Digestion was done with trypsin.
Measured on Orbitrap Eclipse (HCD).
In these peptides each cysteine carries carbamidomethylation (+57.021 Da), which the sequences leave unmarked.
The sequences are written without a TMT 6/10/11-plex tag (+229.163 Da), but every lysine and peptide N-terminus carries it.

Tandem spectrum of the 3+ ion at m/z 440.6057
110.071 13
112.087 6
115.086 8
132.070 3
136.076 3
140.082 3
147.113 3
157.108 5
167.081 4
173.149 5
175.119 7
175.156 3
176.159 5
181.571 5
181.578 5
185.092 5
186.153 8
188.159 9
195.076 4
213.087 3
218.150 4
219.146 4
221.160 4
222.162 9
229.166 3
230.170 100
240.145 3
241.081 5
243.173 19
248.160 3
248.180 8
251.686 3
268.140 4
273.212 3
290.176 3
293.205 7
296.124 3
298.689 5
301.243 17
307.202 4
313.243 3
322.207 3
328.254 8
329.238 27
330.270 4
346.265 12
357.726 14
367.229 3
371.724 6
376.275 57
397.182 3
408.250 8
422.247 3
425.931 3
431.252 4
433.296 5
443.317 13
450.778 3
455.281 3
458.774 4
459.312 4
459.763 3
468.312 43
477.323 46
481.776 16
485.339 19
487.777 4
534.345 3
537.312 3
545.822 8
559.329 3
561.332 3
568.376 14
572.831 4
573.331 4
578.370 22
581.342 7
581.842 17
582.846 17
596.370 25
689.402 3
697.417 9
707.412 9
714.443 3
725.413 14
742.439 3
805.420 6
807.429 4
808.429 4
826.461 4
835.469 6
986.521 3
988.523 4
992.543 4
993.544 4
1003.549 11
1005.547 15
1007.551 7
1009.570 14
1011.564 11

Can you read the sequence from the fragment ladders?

At charge 3+, a precursor m/z of 440.6057 gives a neutral mass of 1318.795 Da.

From the C-terminus, the y series, with water plus one proton (19.018) as its origin:
y1 376.275: +357.257 = K(+229.16)
y2 477.323: +101.048 = T
y3 578.370: +101.047 = T
y4 707.412: +129.042 = E
y5 835.469: +128.057 = Q
Remainder from the last y ion to MH+: 484.33 = a gap that may be R + V, after taking off the terminal +229.16 (this step gives no order)

Here is the b series, read from the N-terminus and starting from a proton (1.007):
b1 329.238: +328.231 = V with the terminal +229.16
b2 485.339: +156.101 = R
b4 742.439: +257.100 = a gap that may be A + W, or C(+57.02) + P, or E + Q (this step gives no order)
The whole peptide (MH+ - H2O) lies 559.35 above the last b ion, matching unidentified residues

Match = VRQETTK, mass (calc.) = 1318.797 Da.

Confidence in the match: near certain, 99%
Fragment assignments: Imm-R-NH3 = 112.087 | whole tag = 230.170 | b_2(2+) = 243.173 | b_3-NH3(2+) = 298.689 | a_1 = 301.243 | b_3(2+) = 307.202 | b_1 = 329.238 | b_4(2+) = 371.724 | y_1 = 376.275 | b_5(2+) = 422.247 | y_2-H2O = 459.312 | b_2-NH3 = 468.312 | y_2 = 477.323 | b_2 = 485.339 | y_6-NH3(2+) = 487.777 | y_3 = 578.370 | b_3-NH3 = 596.370 | y_4-H2O = 689.402 | y_4 = 707.412 | a_4 = 714.443 | b_4-NH3 = 725.413 | b_4 = 742.439 | b_5-NH3 = 826.461 | y_5 = 835.469